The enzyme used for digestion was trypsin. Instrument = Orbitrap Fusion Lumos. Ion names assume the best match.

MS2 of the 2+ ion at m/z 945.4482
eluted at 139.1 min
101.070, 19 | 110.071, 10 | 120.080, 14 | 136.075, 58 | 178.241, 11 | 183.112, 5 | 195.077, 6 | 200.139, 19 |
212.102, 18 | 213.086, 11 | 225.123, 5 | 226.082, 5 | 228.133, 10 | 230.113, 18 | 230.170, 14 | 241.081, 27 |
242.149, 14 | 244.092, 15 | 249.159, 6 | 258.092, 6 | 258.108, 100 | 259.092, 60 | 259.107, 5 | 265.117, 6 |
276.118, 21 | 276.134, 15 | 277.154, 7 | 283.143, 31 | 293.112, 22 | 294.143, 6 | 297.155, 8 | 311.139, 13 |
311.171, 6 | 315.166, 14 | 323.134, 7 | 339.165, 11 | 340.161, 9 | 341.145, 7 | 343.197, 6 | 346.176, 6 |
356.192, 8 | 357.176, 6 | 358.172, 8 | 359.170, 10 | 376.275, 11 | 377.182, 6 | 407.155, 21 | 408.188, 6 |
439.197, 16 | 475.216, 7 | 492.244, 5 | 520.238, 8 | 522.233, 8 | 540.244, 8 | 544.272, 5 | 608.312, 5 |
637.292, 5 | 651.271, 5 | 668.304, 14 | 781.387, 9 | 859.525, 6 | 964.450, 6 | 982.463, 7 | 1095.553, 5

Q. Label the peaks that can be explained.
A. 276.118 = y2 +QE | 311.139 = b2 +YF | 439.197 = b3 +Q | 540.244 = b4 +T | 668.304 = b5 +Q | 781.387 = b6 +I | 982.463 = b8 +NS | 1095.553 = b9 +L | 258.108 = y2-H2O | 259.092 = y2-NH3 | 522.233 = b4-H2O | 651.271 = b5-NH3 | 964.450 = b8-H2O | 283.143 = a2 | 200.139 = int. IN-CO | 212.102 = int. QT-H2O | 226.082 = int. EN-H2O | 228.133 = int. IN | 230.113 = int. QT | 242.149 = int. QI | 244.092 = int. EN | 249.159 = int. LY-CO | 265.117 = int. YE-CO | 276.134 = int. FQ | 277.154 = int. LY | 293.112 = int. YE | 297.155 = int. INS-H2O | 315.166 = int. INS | 339.165 = int. ENI-H2O | 340.161 = int. QTQ-H2O | 343.197 = int. TQI | 356.192 = int. QIN | 357.176 = int. ENI | 358.172 = int. QTQ | 359.170 = int. FQT-H2O | 377.182 = int. FQT | 407.155 = int. YEN | 520.238 = int. LYEN | 101.070 = imm. Q | 120.080 = imm. F | 136.075 = imm. Y

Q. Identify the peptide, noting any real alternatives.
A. YFQTQINSLYENIQE
Conf.: very strong

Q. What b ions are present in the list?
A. b2, b3, b4, b5, b6, b8 and b9.

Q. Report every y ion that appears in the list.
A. y2.

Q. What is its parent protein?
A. Long-chain-fatty-acid--CoA ligase (ACSL5, A0ABI7W132), residues 722 to 736.

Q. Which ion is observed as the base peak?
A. At m/z 258.108 the ion is y2-H2O, which denotes the last 2 residues (QE), charge 1+ after loss of water.